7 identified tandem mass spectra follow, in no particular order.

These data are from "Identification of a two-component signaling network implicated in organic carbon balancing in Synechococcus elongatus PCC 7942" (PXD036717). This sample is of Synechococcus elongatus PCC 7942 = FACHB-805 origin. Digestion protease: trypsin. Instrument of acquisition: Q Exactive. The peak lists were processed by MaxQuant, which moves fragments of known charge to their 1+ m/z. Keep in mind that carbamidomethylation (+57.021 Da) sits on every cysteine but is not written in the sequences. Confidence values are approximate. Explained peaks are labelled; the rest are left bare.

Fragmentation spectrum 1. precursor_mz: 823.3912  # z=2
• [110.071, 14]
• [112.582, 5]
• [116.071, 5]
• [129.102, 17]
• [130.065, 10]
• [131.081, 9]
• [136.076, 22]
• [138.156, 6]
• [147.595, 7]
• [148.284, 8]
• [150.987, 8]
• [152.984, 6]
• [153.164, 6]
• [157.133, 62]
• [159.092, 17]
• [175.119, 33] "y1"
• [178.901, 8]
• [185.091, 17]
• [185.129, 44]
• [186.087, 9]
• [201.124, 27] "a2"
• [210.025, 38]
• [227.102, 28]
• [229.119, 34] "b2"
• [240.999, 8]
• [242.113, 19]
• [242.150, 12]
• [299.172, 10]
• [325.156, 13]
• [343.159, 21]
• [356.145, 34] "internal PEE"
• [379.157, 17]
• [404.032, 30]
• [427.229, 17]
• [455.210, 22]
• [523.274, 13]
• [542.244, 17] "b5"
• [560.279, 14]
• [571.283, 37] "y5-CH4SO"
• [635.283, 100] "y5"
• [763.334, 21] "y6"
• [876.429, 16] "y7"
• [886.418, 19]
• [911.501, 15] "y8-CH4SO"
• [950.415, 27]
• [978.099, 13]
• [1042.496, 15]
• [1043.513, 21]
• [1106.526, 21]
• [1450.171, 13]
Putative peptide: VESPEEVLQPSEM[+15.9949]R
Probability correct: 90%
Precursor error: +0.8 ppm; Share of listed intensity explained: 33%; Protein match: Small ribosomal subunit protein bS1 (rpsA, P46228); Residues: 69-82

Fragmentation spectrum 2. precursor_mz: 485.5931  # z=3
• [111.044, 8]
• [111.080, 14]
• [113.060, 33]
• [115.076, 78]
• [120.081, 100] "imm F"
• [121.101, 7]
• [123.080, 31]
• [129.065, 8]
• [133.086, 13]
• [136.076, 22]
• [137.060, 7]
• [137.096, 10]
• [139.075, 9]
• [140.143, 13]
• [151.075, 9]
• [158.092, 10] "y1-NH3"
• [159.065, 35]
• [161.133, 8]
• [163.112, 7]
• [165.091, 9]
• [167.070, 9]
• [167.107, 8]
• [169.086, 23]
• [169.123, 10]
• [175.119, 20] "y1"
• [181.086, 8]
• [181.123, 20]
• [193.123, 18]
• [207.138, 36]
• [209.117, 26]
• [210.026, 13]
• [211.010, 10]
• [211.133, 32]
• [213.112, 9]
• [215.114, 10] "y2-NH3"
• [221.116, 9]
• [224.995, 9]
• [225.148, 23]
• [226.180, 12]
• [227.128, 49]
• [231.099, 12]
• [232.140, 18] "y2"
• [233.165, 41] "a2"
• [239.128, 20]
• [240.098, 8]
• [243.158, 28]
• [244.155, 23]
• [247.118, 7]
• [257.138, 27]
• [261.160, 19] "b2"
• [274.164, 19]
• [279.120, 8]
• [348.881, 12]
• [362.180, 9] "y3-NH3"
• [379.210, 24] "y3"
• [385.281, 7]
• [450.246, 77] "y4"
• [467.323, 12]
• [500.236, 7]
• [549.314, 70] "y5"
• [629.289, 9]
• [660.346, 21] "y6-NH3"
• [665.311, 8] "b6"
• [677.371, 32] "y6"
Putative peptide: FLSSTELQVAFGR
Probability correct: 99%
Precursor error: +0.6 ppm; Share of listed intensity explained: 35%; Protein match: C-phycocyanin alpha subunit (cpcA1, P13530); Residues: 19-31

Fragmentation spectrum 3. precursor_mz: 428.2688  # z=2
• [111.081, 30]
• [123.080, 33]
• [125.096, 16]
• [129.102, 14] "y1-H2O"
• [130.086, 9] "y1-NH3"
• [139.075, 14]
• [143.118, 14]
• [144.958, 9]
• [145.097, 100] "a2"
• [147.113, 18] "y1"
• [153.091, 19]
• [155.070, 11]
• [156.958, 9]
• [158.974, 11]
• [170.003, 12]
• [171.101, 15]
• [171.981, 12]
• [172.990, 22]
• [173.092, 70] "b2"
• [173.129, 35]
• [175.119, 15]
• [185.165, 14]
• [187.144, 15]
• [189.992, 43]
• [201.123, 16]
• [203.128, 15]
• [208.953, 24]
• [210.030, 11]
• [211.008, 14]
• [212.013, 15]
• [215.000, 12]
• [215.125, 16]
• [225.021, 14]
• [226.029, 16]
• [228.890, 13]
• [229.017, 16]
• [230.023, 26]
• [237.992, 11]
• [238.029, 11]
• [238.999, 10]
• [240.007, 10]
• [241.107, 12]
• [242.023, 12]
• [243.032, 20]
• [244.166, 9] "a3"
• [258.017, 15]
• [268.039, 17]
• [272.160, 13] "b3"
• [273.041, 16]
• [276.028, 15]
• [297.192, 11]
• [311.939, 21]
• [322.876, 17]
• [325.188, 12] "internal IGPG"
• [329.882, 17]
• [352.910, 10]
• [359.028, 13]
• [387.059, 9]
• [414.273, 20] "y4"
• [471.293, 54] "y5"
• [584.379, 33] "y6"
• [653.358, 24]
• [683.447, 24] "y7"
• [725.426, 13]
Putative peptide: TAVIGPGLK
Probability correct: 99%
Precursor error: +0.6 ppm; Share of listed intensity explained: 31%; Protein match: Large-conductance mechanosensitive channel (mscL, Q31LP8); Residues: 64-72

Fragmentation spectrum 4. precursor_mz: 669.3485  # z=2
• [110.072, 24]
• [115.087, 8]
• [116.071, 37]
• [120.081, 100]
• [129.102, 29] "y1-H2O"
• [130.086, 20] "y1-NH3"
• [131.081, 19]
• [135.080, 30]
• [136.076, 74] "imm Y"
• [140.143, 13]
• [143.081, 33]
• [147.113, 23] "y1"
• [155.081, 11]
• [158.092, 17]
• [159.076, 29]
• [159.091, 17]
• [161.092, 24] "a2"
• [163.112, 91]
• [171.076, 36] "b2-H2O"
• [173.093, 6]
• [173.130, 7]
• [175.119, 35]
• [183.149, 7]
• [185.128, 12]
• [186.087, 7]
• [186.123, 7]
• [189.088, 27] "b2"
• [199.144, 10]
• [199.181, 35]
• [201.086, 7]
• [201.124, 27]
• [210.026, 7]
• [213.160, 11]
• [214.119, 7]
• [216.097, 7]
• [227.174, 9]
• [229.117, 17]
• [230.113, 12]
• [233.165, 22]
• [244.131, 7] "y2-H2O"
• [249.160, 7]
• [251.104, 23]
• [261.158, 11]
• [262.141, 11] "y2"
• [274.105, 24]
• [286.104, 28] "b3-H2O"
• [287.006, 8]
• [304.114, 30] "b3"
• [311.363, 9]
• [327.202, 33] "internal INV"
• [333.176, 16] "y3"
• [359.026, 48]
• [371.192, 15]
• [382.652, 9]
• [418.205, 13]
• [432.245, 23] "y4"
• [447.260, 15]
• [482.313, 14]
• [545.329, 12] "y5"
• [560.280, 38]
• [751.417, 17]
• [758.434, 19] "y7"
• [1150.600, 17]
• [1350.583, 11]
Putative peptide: STDYINVIVADK
Probability correct: 99%
Precursor error: -3.7 ppm; Share of listed intensity explained: 30%; Protein match: Probable phosphoketolase (Synpcc7942_2080, Q31LF9); Residues: 582-593

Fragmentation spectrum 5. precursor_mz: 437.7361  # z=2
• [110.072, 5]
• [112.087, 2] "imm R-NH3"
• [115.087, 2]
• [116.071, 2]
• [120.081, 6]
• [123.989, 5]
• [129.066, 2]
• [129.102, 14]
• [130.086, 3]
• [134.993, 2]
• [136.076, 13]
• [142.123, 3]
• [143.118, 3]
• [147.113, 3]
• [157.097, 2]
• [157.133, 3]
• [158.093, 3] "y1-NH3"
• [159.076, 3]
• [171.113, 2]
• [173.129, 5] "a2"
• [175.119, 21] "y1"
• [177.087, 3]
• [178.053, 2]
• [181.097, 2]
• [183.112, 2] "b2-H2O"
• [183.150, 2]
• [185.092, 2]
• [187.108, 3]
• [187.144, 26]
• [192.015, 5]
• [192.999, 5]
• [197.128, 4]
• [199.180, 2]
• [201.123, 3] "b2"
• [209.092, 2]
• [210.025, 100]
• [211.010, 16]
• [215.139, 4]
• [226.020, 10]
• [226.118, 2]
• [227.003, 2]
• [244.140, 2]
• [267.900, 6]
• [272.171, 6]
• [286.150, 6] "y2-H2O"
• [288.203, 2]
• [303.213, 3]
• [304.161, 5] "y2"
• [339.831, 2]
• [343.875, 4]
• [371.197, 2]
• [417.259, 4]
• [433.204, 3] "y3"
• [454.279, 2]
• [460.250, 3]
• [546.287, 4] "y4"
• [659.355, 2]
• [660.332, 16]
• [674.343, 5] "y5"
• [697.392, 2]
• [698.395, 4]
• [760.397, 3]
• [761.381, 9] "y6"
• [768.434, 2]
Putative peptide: LSQLEER
Probability correct: 99%
Precursor error: +2.3 ppm; Share of listed intensity explained: 17%; Protein match: Uncharacterized protein (Synpcc7942_1875, Q31M14); Residues: 74-80

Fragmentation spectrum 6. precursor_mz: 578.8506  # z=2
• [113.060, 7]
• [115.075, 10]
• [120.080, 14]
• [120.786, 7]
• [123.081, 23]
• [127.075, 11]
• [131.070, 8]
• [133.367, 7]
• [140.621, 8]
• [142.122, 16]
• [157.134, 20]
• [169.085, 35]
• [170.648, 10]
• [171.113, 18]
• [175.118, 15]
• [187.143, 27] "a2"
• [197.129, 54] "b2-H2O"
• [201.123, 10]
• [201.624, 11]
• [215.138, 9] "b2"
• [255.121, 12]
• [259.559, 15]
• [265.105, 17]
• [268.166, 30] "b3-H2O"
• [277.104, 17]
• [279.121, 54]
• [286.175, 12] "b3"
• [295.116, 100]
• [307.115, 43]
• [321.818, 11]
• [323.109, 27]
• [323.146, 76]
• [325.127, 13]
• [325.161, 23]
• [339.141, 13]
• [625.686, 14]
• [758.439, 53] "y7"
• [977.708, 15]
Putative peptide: LTAIAVEALQK
Probability correct: 90%
Precursor error: +0.3 ppm; Share of listed intensity explained: 21%

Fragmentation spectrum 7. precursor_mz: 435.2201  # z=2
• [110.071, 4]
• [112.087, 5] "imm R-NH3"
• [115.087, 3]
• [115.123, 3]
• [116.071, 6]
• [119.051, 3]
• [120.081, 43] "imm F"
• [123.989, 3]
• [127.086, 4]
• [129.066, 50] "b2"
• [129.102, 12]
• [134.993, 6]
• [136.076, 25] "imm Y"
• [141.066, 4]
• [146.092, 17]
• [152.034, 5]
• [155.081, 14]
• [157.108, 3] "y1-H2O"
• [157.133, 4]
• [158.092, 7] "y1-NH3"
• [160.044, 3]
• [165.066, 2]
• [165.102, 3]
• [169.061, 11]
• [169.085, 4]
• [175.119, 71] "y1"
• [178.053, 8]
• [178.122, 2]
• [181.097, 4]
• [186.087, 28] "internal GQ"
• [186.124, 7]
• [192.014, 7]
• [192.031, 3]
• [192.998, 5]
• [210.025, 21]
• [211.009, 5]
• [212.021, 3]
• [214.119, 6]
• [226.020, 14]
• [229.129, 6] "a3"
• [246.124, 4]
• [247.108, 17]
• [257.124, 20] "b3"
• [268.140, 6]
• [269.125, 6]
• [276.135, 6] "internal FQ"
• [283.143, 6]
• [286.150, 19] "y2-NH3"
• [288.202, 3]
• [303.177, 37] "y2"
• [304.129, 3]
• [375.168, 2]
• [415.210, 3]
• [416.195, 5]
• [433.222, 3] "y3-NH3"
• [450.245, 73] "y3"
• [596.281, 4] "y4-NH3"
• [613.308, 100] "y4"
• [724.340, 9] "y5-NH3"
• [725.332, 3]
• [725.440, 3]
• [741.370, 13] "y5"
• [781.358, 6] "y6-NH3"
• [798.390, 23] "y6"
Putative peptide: AGQYFQR
Probability correct: 90%
Precursor error: +7.5 ppm; Share of listed intensity explained: 68%